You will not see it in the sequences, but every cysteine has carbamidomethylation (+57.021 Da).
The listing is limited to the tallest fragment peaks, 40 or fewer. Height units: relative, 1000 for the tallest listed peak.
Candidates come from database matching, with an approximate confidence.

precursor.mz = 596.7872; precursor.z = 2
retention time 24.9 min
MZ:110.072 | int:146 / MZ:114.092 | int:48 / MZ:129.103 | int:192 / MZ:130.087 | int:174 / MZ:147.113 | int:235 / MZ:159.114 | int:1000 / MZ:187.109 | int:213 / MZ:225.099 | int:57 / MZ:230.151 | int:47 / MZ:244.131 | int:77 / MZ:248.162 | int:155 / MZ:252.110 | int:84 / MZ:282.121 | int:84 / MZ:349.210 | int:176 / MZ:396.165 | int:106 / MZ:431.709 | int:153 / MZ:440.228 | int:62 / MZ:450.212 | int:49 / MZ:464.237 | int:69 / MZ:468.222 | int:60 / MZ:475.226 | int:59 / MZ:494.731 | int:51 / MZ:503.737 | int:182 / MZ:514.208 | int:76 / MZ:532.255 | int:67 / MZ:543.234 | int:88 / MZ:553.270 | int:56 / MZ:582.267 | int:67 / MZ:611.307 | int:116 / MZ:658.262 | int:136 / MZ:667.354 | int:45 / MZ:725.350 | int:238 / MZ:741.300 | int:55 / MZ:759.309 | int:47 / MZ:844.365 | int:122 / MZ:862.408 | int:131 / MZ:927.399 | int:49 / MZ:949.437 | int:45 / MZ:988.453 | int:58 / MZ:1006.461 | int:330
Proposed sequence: SVGSHNFDTTK (99%)
Elemental formula: C50H77N15O19 | Error: +6.6 ppm | Intensity explained: 91% | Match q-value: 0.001 | Protein match: Collagen alpha-1(VI) chain (COL6A1, P12109) | Observed mass: 1191.560 Da | Termini: one end was not made by the enzyme | Residues whose order the peaks leave open: none
Peak assignments:
- immonium H, 110.072
- y1-H2O, 129.103
- y1-NH3, 130.087
- y1, 147.113
- a2, 159.114
- b2, 187.109
- int SH, 225.099
- y2-H2O, 230.151
- b3, 244.131
- y2, 248.162
- int HN, 252.110
- int GSH, 282.121
- y3, 349.210
- int GSHN, 396.165
- y7++, 431.709
- a5, 440.228
- b5-H2O, 450.212
- y4, 464.237
- b5, 468.222
- y8++, 475.226
- y9-H2O++, 494.731
- y9++, 503.737
- int HNFD, 514.208
- y10++, 553.270
- b6, 582.267
- y5, 611.307
- y6, 725.350
- b8, 844.365
- y7, 862.408
- b9-H2O, 927.399
- y8, 949.437
- y9-H2O, 988.453
- y9, 1006.461

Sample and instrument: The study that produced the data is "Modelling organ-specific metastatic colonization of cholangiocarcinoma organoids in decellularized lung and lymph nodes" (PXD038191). The biological source of the sample is Homo sapiens. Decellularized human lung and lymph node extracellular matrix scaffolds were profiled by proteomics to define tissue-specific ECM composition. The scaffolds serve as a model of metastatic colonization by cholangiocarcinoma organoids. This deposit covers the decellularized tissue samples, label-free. Experimental condition: material: decellularized lung tissue. The digestion used trypsin. Tandem mass spectra were obtained on Orbitrap Fusion Lumos by means of HCD fragmentation.